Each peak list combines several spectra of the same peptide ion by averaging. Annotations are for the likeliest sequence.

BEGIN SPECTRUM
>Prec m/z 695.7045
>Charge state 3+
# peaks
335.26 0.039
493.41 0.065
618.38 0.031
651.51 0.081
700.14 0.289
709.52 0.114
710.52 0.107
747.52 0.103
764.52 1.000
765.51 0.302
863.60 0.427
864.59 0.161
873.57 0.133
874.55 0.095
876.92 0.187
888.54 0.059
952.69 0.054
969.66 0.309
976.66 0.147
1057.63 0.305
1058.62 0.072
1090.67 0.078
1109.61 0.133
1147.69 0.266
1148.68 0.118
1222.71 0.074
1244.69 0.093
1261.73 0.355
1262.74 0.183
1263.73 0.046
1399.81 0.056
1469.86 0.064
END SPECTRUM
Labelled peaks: {"y6+": 764.52, "y7+ +V": 863.60, "y8+ +L": 976.66, "y9+ +N": 1090.67, "y10+ +G": 1147.69, "y11+ +N": 1261.73, "y12++ +H": 700.14, "y13+ +A": 1469.86, "y16++ +LAV": 876.92, "y18++ +GQ": 969.66, "b11+": 1109.61, "b12+ +L": 1222.71, "y6-NH3+": 747.52, "y11-NH3+": 1244.69, "b14-H2O++": 709.52, "y6+ isotope": 765.51, "y7+ isotope": 864.59, "y10+ isotope": 1148.68, "y11+ isotope": 1262.74}
Possible sequences:
1. FGQLAVAHNGNLVNYQALR (confidence 0.99)
PTMs: none
Bonds covered: 10 of 18
Residues whose order the peaks leave open: G2-Q3, L4-V6, N14-R19

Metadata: Source organism: Zea mays. Fragmentation mode: HCD. Fragments were measured at unit resolution, so match them within 0.5 m/z.